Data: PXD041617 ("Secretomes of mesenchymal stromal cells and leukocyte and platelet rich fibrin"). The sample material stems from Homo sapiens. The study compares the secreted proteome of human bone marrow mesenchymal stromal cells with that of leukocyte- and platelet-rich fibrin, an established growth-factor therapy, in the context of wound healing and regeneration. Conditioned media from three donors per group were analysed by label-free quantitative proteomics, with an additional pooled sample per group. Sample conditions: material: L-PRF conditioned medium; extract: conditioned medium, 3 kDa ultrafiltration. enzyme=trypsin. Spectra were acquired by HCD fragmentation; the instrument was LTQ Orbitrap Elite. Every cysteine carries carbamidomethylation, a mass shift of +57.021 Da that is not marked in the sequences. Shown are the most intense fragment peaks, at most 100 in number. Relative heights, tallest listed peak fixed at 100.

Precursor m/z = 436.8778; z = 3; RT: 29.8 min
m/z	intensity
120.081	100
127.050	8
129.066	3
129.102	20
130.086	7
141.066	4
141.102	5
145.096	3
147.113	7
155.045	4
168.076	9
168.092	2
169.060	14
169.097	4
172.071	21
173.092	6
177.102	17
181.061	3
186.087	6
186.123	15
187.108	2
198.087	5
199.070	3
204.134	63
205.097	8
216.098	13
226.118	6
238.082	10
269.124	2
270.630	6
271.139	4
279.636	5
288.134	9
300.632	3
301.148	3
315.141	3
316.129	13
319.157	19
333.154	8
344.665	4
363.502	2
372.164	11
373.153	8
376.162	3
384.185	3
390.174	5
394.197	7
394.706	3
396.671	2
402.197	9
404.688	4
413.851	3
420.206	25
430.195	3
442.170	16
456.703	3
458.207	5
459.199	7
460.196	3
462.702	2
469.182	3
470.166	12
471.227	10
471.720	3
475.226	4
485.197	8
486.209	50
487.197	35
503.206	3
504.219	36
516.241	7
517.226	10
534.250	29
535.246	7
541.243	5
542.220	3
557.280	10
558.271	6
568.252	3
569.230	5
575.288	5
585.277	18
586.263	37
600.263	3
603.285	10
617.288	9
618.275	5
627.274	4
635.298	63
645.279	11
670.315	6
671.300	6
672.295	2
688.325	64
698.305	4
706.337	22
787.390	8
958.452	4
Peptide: QGFGNVATNTDGK
Confidence in the match: secure
Modified residues: none
Elemental formula: C54H85N17O21
Precursor error: +0.7 ppm
Backbone bonds with an ion: 11 of 12
Protein: Fibrinogen beta chain (FGB, P02675)
Protein positions: 301-313
Taxon: Homo sapiens
Precursor neutral mass: 1307.612 Da
Order not shown by the fragments: Q1-G2
Annotation: imm. F at 120.081; y1-H2O at 129.102; y1-NH3 at 130.086; internal AT-CO at 145.096; y1 at 147.113; b2-H2O at 168.076; b2-NH3 at 169.060; internal GN at 172.071; internal AT at 173.092; internal GF-CO at 177.102; b2 at 186.087; y2-H2O at 186.123; y2-NH3 at 187.108; internal TN-H2O at 198.087; y2 at 204.134; internal GF at 205.097; internal TN at 216.098; internal GNV at 271.139; y3-H2O at 301.148; b3-H2O at 315.141; b3-NH3 at 316.129; y3 at 319.157; b3 at 333.154; y7-H2O^2 at 344.665; b4-H2O at 372.164; b4-NH3 at 373.153; internal GFGN at 376.162; b4 at 390.174; y8-H2O^2 at 394.197; y4-H2O at 402.197; y4 at 420.206; b5-H2O at 486.209; b5-NH3 at 487.197; b5 at 504.219; y5-H2O at 516.241; y5-NH3 at 517.226; y5 at 534.250; a6 at 575.288; b6-H2O at 585.277; b6-NH3 at 586.263; b6 at 603.285; y6-H2O at 617.288; y6-NH3 at 618.275; y6 at 635.298; y7-H2O at 688.325; y7 at 706.337; y8-H2O at 787.390; y10-H2O at 958.452